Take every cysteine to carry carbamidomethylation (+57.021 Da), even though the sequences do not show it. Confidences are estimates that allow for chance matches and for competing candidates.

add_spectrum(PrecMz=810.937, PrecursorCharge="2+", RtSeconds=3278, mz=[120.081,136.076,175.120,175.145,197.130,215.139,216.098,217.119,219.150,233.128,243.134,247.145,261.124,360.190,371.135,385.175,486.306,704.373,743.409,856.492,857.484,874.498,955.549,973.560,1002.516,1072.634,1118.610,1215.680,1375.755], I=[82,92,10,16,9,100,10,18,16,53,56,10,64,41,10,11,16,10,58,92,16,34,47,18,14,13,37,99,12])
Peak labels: y2 217.119; y4 486.306; y6 743.409; y7 856.492; y8 955.549; y9 1118.610; y10 1215.680; b2 243.134; a2 215.139; internal YP-CO 233.128; internal YP 261.124; internal PYV 360.190; immonium Y 136.076
Proposed peptide: EIYPYVIQELRPT (firm, 99%)
Mods: none | Elemental formula: C76H117N17O22 | Backbone bonds with an ion: 8 of 12 | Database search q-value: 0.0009

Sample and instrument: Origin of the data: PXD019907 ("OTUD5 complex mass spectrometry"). The specimen is from Homo sapiens. Sample conditions: strain: Hep3B; material: nuclear extract; genotype: stable Flag-OTUD5 overexpression; treatment: bait: Flag-OTUD5; medium: DMEM with 10% FBS; extract: anti-Flag M2 immunoprecipitation. Cleaved with trypsin. These are HCD spectra acquired on Q Exactive HF.